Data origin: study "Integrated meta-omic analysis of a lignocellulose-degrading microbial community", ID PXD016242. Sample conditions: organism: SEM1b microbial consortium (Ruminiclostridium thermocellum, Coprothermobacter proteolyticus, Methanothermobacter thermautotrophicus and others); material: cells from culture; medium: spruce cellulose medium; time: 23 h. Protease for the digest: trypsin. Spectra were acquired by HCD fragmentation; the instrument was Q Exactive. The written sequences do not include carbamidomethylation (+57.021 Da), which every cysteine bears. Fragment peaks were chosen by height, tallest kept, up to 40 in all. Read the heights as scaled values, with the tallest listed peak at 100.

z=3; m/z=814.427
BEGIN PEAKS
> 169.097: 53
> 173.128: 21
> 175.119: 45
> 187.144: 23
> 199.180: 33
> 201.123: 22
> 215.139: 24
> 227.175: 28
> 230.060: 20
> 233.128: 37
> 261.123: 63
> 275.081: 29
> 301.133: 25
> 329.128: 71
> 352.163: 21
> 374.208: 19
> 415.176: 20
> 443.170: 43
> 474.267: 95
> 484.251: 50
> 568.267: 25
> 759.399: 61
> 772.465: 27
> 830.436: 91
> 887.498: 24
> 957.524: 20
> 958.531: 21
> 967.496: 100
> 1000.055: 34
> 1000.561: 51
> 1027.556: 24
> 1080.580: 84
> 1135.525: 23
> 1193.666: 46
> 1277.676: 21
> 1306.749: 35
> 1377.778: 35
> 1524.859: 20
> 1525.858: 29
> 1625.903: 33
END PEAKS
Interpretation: PACNPYITFALILHAGLDGIER (0.99)
Calculated monoisotopic mass: 2440.2573 Da
Intensity explained: 84%
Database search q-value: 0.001
Protein: Glutamine synthetase (Cthe_0202, A3DBW4)
Observed mass: 2440.259 Da
Explained peaks: 169.097 = b2; 175.119 = y1; 187.144 = int. IT-CO; 199.180 = int. LI-CO; 215.139 = int. IT; 227.175 = int. LI; 233.128 = int. PY-CO; 261.123 = int. PY; 275.081 = int. CN; 301.133 = a3; 329.128 = b3; 374.208 = int. PYI; 415.176 = a4; 443.170 = b4; 474.267 = y4; 484.251 = y9^2+; 759.399 = y7; 830.436 = y8; 967.496 = y9; 1000.055 = y18^2+; 1000.561 = y18^2+ isotope; 1080.580 = y10; 1135.525 = b10; 1193.666 = y11; 1306.749 = y12; 1377.778 = y13; 1524.859 = y14; 1525.858 = y14 isotope; 1625.903 = y15